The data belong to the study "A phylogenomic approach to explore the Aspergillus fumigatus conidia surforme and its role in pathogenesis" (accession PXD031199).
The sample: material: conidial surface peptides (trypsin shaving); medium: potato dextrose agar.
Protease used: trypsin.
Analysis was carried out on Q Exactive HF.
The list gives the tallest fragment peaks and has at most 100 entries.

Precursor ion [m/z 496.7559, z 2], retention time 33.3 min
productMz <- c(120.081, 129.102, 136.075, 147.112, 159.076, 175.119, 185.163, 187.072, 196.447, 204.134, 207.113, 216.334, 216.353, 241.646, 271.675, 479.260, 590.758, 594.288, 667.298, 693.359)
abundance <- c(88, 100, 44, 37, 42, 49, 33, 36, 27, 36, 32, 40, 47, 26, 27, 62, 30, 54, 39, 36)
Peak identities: 129.10 -> y1-H2O | 120.08 -> immonium F | 479.26 -> y5 | 594.29 -> y6 | 159.08 -> a2 | 147.11 -> y1 | 204.13 -> y2 | 187.07 -> b2 | 693.36 -> y7
ID: GEIVDFAGGK
Confidence: 99%
Mods: none; Calculated monoisotopic mass: 991.4975 Da; Precursor neutral mass: 991.497 Da; Termini: one end was not made by the enzyme